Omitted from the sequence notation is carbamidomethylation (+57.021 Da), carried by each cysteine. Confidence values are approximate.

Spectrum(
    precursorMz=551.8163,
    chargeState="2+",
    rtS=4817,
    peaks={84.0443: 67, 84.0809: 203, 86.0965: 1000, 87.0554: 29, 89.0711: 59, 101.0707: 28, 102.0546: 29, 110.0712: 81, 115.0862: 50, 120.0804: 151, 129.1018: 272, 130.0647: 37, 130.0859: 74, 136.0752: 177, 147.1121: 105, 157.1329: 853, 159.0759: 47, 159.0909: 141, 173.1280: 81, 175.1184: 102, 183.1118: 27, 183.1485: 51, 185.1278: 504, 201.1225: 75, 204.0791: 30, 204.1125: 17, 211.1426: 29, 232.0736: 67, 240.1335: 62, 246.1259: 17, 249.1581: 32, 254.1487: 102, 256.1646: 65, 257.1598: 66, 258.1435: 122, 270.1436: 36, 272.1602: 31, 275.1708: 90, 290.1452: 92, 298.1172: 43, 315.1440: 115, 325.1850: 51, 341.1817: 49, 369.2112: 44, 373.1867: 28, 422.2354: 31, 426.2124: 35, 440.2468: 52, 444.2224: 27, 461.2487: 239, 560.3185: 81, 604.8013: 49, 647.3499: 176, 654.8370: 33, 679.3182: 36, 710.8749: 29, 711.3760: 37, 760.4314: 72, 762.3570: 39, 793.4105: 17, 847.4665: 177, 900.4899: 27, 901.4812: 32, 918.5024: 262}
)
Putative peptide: ALASLSVWQK (confidence 99%)
Modified residues: none; Calculated monoisotopic mass: 1101.6182 Da; Mass error: -0.2 ppm; Bonds covered: 8 of 9; Protein match: TraB domain-containing protein (MEDL_27325, A0A8S3RWN0); Neutral mass: 1101.618 Da; Stretches of unproven order: A1-L2
Peak identities: 86.10: imm. L/I, 157.13: a2, 185.13: b2, 129.10: y1-H2O, 918.50: y8, 461.25: y3, 84.08: imm. K-NH3, 847.47: y7, 647.35: y5, 159.09: imm. W, 258.14: y2-NH3, 315.14: int(WQ), 147.11: y1, 254.15: int(LAS-H2O), 275.17: y2, 173.13: int(SL-CO), 560.32: y4, 201.12: int(SL), 130.09: y1-NH3, 760.43: y6, 84.04: imm. Q-NH3, 257.16: y2-H2O, 256.16: b3, 325.19: b4-H2O, 159.08: int(AS), 901.48: y8-NH3, 272.16: int(LAS), 373.19: int(SVW), 101.07: imm. Q, 444.22: y3-NH3, 183.11: int(SL-H2O), 900.49: y8-H2O

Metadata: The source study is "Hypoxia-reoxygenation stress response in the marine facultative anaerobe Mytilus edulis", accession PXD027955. This one is from Mytilus edulis. Sample conditions: material: digestive gland mitochondria; extract: phosphoprotein enrichment; treatment: normoxic control. Protease: trypsin. Instrument used: Q Exactive.